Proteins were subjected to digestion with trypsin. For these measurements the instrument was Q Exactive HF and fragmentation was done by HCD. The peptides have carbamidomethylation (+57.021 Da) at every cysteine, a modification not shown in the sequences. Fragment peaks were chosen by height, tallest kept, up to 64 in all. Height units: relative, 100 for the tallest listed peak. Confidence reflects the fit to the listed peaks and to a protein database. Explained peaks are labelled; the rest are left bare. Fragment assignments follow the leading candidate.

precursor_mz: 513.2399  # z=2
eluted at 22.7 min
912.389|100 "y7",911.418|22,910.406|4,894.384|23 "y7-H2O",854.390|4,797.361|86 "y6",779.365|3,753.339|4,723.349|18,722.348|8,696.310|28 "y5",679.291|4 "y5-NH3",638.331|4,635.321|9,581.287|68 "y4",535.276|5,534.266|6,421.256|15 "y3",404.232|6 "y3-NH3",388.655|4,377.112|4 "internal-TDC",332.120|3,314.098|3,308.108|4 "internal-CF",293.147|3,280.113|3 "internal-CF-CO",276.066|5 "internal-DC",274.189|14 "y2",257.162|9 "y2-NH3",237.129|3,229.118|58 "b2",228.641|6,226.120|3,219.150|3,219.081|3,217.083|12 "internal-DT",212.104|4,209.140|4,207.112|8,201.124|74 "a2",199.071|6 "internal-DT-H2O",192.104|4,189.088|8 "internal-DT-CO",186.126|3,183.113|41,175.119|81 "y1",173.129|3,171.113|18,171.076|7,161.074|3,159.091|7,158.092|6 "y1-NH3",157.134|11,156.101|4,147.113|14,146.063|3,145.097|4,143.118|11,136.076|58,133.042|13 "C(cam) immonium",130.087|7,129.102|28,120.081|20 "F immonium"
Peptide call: IDTDCFVR 0.99
Molecular formula: C43H68N12O15S
Calculated mass: 1024.4648 Da
Mass error: +0.5 ppm
Backbone bonds with an ion: 7 of 7
Stretches of unproven order: none